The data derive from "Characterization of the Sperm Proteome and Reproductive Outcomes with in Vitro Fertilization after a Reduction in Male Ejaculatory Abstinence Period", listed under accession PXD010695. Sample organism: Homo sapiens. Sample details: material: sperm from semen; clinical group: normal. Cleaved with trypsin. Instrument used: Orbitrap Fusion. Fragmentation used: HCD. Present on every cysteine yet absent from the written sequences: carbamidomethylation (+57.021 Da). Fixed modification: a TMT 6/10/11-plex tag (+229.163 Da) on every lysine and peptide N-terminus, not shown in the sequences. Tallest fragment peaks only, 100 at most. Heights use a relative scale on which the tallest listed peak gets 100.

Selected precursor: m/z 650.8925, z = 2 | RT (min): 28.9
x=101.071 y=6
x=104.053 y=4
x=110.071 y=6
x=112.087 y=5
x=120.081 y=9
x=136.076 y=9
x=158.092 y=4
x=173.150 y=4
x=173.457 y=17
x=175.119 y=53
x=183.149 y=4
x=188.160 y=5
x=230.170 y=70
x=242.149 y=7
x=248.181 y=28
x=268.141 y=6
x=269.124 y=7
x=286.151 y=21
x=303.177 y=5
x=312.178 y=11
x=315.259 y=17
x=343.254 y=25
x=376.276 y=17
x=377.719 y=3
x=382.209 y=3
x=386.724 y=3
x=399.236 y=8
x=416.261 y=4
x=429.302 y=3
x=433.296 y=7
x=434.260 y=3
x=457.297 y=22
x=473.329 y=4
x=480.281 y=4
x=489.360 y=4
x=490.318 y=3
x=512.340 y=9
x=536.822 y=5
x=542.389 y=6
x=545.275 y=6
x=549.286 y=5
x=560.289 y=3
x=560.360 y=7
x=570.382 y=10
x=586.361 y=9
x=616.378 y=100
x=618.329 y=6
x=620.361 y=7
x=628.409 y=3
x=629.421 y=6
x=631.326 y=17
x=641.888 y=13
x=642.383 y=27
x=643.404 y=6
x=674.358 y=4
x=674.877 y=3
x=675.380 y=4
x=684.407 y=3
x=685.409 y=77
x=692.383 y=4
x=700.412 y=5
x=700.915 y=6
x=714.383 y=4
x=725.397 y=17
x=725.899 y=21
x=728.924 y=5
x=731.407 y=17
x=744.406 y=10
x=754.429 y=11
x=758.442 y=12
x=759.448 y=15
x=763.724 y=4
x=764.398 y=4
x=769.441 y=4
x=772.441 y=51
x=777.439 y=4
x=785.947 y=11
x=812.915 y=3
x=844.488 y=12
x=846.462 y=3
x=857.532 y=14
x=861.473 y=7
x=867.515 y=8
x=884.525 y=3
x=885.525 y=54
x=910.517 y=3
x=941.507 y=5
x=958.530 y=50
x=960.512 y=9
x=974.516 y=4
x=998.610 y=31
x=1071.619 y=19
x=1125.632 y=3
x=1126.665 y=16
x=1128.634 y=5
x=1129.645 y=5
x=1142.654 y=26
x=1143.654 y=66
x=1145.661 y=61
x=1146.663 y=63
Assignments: y(1) +R (175.119), y(2) +Q (303.177), y(3) +I (416.261), y(5) +SI (616.378), y(6) +D (731.407), y(7) +I (844.488), y(8) +N (958.530), b(1) +L (343.254), b(2) +N (457.297), b(3) +I (570.382), b(4) +D (685.409), b(5) +S (772.441), b(6) +I (885.525), b(7) +I (998.610), b(8) +Q (1126.665), y(1)-17 (158.092), y(2)-17 (286.151), y(3)-17 (399.236), y(6)-17 (714.383), y(8)-17 (941.507), b(5)-18 (754.429), b(6)-18 (867.515), a(1) (315.259), a(2) (429.302), a(3) (542.389), a(6) (857.532), prec-18^2 (641.888), prec-17^2 (642.383), internal-IQ (242.149), imm. Q (101.071), imm. R-17 (112.087), whole tag (230.170)
Peptide candidates: {"LNIDSIIQR": "high, 99%"}
Modifications: only the fixed ones; Error: -0.7 ppm; Bonds covered: 8 of 8; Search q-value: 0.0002; Source protein: Serine/threonine-protein phosphatase PP1-gamma catalytic subunit (PPP1CC, P36873); Location: 7-15; Observed mass: 1299.770 Da; Stretches of unproven order: none